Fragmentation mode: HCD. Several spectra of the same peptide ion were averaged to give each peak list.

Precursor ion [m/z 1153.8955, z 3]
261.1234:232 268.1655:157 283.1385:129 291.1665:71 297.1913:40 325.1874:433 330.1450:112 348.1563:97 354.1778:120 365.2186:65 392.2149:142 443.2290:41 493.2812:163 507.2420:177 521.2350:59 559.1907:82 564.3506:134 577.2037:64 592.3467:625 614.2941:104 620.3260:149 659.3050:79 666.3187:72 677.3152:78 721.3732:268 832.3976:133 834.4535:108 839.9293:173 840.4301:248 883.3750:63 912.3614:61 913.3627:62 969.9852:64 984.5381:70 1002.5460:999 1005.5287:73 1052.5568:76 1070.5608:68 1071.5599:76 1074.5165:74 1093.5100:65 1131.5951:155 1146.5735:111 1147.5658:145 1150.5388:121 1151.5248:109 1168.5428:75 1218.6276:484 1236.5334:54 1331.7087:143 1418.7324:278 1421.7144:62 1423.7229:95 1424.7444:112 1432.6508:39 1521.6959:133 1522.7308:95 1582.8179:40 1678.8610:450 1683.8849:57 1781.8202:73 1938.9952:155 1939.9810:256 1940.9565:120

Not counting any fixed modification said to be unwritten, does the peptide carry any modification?
Yes, record phosphorylation on S8.

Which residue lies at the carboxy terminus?
K (lysine).

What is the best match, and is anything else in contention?
PAVPQVPS(ph)PGGTPGQAPYPYSLSEPALTLDTSGK
Confidence in the match: 95%
Other candidates: nothing close

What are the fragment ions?
261.1234 -> int PY | 268.1655 -> b3 | 283.1385 -> int PGQ | 291.1665 -> y3 | 325.1874 -> int VPQ | 330.1450 -> int PYS-H2O | 348.1563 -> int PYS | 354.1778 -> int PGQA | 365.2186 -> b4 | 392.2149 -> y4 | 493.2812 -> b5 | 507.2420 -> y5 | 521.2350 -> int PYPY | 564.3506 -> a6 | 577.2037 -> int PS(ph)PGGT | 592.3467 -> b6 | 614.2941 -> int PGQAPY | 620.3260 -> y6 | 677.3152 -> int PYSLSE | 721.3732 -> y7 | 834.4535 -> y8 | 839.9293 -> y16++ | 840.4301 -> y16++ isotope | 969.9852 -> y18++ | 984.5381 -> y10-H2O | 1002.5460 -> y10 | 1070.5608 -> b12-H3PO4 | 1071.5599 -> b12-H3PO4 isotope | 1131.5951 -> y11 | 1146.5735 -> y22++ | 1150.5388 -> b12-H2O | 1151.5248 -> b12-NH3 | 1168.5428 -> b12 | 1218.6276 -> y12 | 1331.7087 -> y13 | 1418.7324 -> y14 | 1423.7229 -> b16-H3PO4 | 1424.7444 -> b16-H3PO4 isotope | 1432.6508 -> b15-H2O | 1521.6959 -> b16 | 1678.8610 -> y16 | 1781.8202 -> b18 | 1938.9952 -> y18 | 1939.9810 -> y18 isotope | 1940.9565 -> y18 2nd isotope

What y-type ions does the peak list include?
y3, y4, y5, y6, y7, y8, y10, y11, y12, y13, y14, y16, y18 and y22.